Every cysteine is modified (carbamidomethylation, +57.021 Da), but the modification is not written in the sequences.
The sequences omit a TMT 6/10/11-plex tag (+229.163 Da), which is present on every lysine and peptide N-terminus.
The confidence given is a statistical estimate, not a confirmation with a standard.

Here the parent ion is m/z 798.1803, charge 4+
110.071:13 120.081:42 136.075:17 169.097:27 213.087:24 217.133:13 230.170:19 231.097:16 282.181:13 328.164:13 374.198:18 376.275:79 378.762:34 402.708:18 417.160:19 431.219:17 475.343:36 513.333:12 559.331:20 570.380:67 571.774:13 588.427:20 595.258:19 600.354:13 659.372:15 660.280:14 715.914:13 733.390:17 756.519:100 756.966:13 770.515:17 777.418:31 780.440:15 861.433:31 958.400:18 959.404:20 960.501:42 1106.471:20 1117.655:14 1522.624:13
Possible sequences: {"AVAEM(+15.99)GGVPDPFTLELAEPEALHPPK": "strong, 90%"}
Modifications: oxidation on M5
Elemental formula: C139[13C]8H231N31[15N]2O43S
Theoretical neutral mass: 3188.6833 Da
Share of listed intensity explained: 39%
Cleavages seen: 9 of 25
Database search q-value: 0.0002
Precursor neutral mass: 3188.692 Da
Order not fixed by the main ion series: A1-E4, M5-G7, P9-L14, A17-E18, P19-H23
Peak identities:
y(1)	376.275
y(3)	570.380
y(8)	1117.655
y(8)(2+)	559.331
y(10)(2+)	659.372
y(11)(2+)	715.914
y(12)(2+)	780.440
b(4)	600.354
b(7)	861.433
b(8)	960.501
H immonium	110.071
F immonium	120.081
tag ion	230.170

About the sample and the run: Sample organism: Oceanidesulfovibrio marinus. The sample: run type: fraction series; strain: CS1; material: cells. The protein sample was treated with trypsin for digestion. Spectra were acquired by HCD fragmentation; the instrument was Q Exactive Plus.